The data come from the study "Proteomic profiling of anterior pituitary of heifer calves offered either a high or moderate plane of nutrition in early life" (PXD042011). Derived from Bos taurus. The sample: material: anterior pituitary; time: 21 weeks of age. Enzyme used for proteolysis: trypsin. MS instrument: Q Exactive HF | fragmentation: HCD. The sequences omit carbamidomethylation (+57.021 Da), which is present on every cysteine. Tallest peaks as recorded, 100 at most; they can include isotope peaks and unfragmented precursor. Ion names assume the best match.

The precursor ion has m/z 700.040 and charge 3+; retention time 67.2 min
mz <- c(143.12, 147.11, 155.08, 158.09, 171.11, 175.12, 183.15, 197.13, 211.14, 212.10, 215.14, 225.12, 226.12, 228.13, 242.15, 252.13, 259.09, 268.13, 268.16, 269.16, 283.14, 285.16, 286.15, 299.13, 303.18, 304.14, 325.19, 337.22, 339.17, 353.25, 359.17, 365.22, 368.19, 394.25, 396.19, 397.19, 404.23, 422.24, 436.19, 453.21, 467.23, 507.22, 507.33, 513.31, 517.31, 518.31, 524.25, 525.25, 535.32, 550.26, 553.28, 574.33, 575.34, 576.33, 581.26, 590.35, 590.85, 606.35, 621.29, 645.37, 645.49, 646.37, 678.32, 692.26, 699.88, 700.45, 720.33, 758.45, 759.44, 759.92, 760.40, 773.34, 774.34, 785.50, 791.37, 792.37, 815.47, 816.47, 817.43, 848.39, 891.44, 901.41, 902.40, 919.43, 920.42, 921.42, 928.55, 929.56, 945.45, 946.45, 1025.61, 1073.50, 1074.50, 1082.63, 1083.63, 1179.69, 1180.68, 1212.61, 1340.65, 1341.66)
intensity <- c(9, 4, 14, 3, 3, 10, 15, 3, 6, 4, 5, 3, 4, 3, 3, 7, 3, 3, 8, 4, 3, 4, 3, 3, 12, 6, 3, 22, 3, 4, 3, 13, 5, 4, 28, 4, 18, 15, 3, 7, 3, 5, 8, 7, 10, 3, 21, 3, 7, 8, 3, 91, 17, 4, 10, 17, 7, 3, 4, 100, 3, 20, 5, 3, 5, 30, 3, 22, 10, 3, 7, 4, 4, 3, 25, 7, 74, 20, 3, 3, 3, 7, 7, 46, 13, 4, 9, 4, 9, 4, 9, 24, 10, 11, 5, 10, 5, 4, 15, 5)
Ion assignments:
- 175.12: y1
- 303.18: y3
- 404.23: y4
- 517.31: y5
- 574.33: y6
- 645.37: y7
- 758.45: y8
- 815.47: y9
- 928.55: y10
- 1025.61: y11
- 513.31: y11^2
- 1082.63: y12
- 1179.69: y13
- 590.35: y13^2
- 299.13: b4
- 396.19: b5
- 524.25: b6
- 581.26: b7
- 678.32: b8
- 791.37: b9
- 848.39: b10
- 919.43: b11
- 1073.50: b13
- 1340.65: b16
- 158.09: y1-NH3
- 286.15: y3-NH3
- 507.22: b6-NH3
- 774.34: b9-NH3
- 901.41: b11-H2O
- 902.40: b11-NH3
- 368.19: a5
- 553.28: a7
- 891.44: a11
- 143.12: LG-CO internal
- 155.08: GP internal
- 171.11: LG internal
- 183.15: PL-CO internal
- 197.13: LT-H2O internal
- 211.14: PL internal
- 215.14: LT internal
- 226.12: PQ internal
- 242.15: GIA internal
- 252.13: PGP internal
- 268.16: GPL internal
- 283.14: GPQ internal
- 325.19: GPLG internal
- 339.17: AP(ox)GP internal
- 365.22: PGPL internal
- 422.24: PGPLG internal
- 453.21: P(ox)GPQG internal
- 535.32: PGPLGI internal
- 550.26: P(ox)GPQGP internal
- 397.19: b5 M+1
- 518.31: y5 M+1
- 525.25: b6 M+1
- 575.34: y6 M+1
- 576.33: y6 M+2
- 590.85: y13^2 M+1
- 646.37: y7 M+1
- 792.37: b9 M+1
- 816.47: y9 M+1
- 920.42: b11 M+1
- 921.42: b11 M+2
- 929.56: y10 M+1
- 1074.50: b13 M+1
- 1083.63: y12 M+1
- 1341.66: b16 M+1
Putative IDs:
1) GAP(ox)GPQGPP(ox)GAPGPLGIAGLTGAR: low, 55%
2) GAPGP(ox)QGPP(ox)GAPGPLGIAGLTGAR: very low, 20%